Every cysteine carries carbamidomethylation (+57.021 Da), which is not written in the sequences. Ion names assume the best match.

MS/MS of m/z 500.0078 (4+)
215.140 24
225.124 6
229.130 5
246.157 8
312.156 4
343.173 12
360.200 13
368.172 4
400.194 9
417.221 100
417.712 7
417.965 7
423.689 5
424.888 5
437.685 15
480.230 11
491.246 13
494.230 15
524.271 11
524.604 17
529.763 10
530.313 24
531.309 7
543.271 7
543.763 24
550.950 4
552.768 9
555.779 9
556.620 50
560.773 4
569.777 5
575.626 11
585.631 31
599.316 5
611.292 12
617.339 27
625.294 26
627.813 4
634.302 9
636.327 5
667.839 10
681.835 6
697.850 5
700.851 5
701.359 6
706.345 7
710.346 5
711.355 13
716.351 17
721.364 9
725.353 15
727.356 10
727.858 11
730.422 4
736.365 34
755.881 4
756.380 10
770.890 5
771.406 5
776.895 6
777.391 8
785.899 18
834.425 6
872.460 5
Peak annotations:
y2	246.157
y3	360.200
y4	417.221
y6	617.339
y7	730.422
y12^2	700.851
y13^2	736.365
y14^2	785.899
y15^2	834.425
y2-NH3	229.130
y3-NH3	343.173
y4-NH3	400.194
y13-H2O^2	727.356
y13-NH3^2	727.858
y14-H2O^2	776.895
y14-NH3^2	777.391
b2-H2O	225.124
b3-H2O	312.156
a2	215.140
y12^2 M+1	701.359
Proposed peptides:
#1 ELSPVAEQLVYLSLGNAR + a calcium ion in place of two protons (+37.947 Da) (site open): probable, 90%
Species: Galleria mellonella
Measured neutral mass: 1996.002 Da

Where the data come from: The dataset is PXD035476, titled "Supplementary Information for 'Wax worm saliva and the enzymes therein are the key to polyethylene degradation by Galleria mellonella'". The sample was prepared from Galleria mellonella. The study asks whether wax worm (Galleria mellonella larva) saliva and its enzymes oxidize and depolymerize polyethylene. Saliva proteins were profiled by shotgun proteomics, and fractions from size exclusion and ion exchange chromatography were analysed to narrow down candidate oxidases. Protease used: trypsin. Instrument used: Q Exactive HF.